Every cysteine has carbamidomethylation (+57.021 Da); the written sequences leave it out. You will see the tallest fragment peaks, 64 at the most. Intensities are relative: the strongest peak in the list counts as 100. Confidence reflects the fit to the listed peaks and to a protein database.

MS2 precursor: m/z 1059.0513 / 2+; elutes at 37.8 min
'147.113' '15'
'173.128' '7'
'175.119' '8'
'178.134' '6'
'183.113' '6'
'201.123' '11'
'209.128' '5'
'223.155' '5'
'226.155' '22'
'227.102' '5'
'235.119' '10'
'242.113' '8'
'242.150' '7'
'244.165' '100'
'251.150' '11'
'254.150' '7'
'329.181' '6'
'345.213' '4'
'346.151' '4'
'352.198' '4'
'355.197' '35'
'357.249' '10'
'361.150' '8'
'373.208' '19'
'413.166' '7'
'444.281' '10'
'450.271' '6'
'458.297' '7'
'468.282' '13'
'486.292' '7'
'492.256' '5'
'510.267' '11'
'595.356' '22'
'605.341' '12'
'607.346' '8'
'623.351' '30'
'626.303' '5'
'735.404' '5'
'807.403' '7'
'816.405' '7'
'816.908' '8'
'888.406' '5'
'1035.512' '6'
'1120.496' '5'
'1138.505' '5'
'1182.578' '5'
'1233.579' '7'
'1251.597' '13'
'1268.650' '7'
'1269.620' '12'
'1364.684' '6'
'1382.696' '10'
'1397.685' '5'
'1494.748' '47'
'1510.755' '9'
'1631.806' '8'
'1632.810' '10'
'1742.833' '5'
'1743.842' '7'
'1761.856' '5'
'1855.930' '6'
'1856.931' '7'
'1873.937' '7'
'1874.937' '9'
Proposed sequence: ISATIHPEGEFSLQYSLPK - 99%
Modifications: none
Molecular formula: C97H149N23O30
Theoretical neutral mass: 2116.0841 Da
Mass error: +1.9 ppm
Bonds covered: 15 of 18
Precursor neutral mass: 2116.088 Da
Residues the ladder does not order: I1-S2, A3-T4, G9-E10
Fragment matches: 147.113: y1, 173.128: a2, 183.113: b2-H2O, 201.123: b2, 223.155: IH-CO internal, 226.155: y2-H2O, 227.102: PE internal, 235.119: HP internal, 242.150: LQ internal, 244.165: y2, 251.150: IH internal, 254.150: b3-H2O, 329.181: SLQ internal, 345.213: a4, 352.198: TIH internal, 355.197: b4-H2O, 357.249: y3, 373.208: b4, 413.166: PEGE internal, 444.281: y4, 458.297: a5, 468.282: b5-H2O, 486.292: b5, 595.356: a6, 605.341: b6-H2O, 607.346: y5, 623.351: b6, 626.303: b12-H2O^2, 735.404: y6, 807.403: y14-H2O^2, 816.405: y14^2, 816.908: y14^2 13C, 1035.512: b10, 1182.578: b11, 1251.597: b12-H2O, 1268.650: y11, 1269.620: b12, 1364.684: b13-H2O, 1382.696: b13, 1397.685: y12, 1494.748: y13, 1510.755: b14, 1631.806: y14, 1632.810: y14 13C, 1742.833: b16-H2O, 1743.842: b16-H2O 13C, 1855.930: b17-H2O, 1856.931: b17-H2O 13C, 1873.937: b17, 1874.937: b17 13C

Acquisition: Sample species: Aliivibrio salmonicida LFI1238. Experimental condition: strain: LFI1238; medium: minimal medium with 1% beta-chitin as sole carbon source; time: mid-exponential phase. Peptides were generated by digestion with trypsin. MS instrument: Q Exactive | fragmentation: HCD.